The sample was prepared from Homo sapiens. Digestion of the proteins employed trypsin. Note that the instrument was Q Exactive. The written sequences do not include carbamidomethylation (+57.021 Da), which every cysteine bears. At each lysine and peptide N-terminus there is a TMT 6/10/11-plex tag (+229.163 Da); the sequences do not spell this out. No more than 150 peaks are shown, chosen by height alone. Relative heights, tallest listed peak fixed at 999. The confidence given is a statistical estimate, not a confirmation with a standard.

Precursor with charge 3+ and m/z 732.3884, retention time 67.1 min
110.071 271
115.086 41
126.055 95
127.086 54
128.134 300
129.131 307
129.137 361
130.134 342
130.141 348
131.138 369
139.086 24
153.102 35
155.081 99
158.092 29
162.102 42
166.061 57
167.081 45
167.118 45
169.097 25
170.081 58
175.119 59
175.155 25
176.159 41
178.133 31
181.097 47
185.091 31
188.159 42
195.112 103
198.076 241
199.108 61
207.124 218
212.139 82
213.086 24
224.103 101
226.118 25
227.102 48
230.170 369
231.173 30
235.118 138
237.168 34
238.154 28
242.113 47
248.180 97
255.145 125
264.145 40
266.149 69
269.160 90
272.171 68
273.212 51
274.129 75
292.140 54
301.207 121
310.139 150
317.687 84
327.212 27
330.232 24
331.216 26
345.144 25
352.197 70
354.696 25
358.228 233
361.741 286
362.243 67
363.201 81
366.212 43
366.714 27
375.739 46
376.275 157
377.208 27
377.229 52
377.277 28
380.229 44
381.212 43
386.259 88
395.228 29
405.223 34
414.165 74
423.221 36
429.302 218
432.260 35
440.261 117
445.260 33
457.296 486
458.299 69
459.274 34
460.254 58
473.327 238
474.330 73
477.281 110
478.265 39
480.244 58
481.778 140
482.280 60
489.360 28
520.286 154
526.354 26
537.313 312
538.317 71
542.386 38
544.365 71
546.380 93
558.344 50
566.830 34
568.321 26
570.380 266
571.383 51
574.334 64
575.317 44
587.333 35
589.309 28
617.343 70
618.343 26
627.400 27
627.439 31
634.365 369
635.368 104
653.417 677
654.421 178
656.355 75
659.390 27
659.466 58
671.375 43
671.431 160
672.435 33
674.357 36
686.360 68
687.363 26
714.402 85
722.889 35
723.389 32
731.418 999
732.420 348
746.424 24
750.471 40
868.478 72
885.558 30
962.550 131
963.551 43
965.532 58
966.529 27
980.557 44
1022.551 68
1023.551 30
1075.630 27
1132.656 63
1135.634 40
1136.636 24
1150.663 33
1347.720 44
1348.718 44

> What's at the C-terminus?
The residue is arginine (R).

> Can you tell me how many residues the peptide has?
Residue count: 19.

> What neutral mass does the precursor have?
Take the m/z, subtract 1.00728, multiply what remains by 3, and you get 2194.143 Da.

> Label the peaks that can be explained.
110.071,Imm-H
127.086,GP-CO internal
128.134,reporter
129.131,reporter
129.137,reporter
130.134,reporter
130.141,reporter
131.138,reporter
155.081,GP internal
158.092,y1-NH3
167.118,PP-CO internal
169.097,PA internal
175.119,y1
185.091,PD-CO internal
195.112,PP internal
207.124,PH-CO internal
213.086,PD internal
230.170,whole tag
231.173,whole tag isotope
235.118,PH internal
255.145,y2-NH3
266.149,PPA internal
269.160,y5^2+
272.171,y2
273.212,a1
292.140,GPH internal
301.207,b1
310.139,PPD internal
317.687,y6^2+
330.232,a2
358.228,b2
363.201,PPPA internal
366.212,y7^2+
366.714,y7^2+ isotope
405.223,LGPH internal
423.221,PPDL internal
429.302,a3
440.261,y4
457.296,b3
458.299,b3 isotope
460.254,PPPPA internal
480.244,PPDLG internal
520.286,y5-NH3
537.313,y5
538.317,y5 isotope
542.386,a4
568.321,y11^2+
570.380,b4
571.383,b4 isotope
617.343,y6-NH3
618.343,y6-NH3 isotope
634.365,y6
635.368,y6 isotope
653.417,b5-H3PO4
654.421,b5-H3PO4 isotope
674.357,y13^2+
722.889,y14^2+
723.389,y14^2+ isotope
750.471,b6-H3PO4
868.478,y8
962.550,b8-H3PO4
963.551,b8-H3PO4 isotope
965.532,y9
966.529,y9 isotope
1022.551,y10
1023.551,y10 isotope
1075.630,b9-H3PO4
1132.656,b10-H3PO4
1135.634,y11
1136.636,y11 isotope
1347.720,y13
1348.718,y13 isotope

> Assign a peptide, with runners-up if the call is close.
#1 AGVLT[Phospho]PPDLGPHPPPPAPR	very high, 99%